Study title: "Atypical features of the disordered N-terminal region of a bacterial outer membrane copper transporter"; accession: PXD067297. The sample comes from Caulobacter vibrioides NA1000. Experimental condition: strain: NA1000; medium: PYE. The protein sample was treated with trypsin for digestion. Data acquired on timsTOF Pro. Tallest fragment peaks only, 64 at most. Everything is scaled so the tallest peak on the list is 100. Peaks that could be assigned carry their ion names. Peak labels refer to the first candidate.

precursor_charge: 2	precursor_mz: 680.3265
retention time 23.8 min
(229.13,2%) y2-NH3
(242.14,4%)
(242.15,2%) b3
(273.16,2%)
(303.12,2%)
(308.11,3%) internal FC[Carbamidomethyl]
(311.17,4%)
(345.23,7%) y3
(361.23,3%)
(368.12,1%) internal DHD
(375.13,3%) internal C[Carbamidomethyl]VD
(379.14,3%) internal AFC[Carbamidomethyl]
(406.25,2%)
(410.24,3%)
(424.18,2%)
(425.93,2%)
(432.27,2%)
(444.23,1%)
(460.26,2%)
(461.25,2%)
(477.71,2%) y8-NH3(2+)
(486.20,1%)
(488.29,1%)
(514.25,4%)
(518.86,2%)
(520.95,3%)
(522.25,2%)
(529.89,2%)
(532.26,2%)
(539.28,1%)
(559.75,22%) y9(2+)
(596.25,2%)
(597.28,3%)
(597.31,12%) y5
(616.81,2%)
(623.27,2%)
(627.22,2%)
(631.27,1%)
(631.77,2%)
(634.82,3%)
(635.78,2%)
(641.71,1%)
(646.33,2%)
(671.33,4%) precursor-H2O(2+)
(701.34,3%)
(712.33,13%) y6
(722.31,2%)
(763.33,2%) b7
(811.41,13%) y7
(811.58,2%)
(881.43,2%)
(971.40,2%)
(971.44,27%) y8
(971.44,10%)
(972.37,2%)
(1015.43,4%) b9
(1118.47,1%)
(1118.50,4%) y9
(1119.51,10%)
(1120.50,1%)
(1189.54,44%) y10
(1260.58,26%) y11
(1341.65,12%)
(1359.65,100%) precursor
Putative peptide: VAAFC[Carbamidomethyl]VDHDVAR
Posterior probability: 99%
Other candidates: none in contention
Mods: carbamidomethylation on C5; Chemical formula: C58H90N18O18S; Calculated mass: 1358.6401 Da; Source protein: Acetyltransferase, GNAT family (CCNA_00319, A0A0H3C512); Organism: Caulobacter vibrioides; Observed mass: 1358.638 Da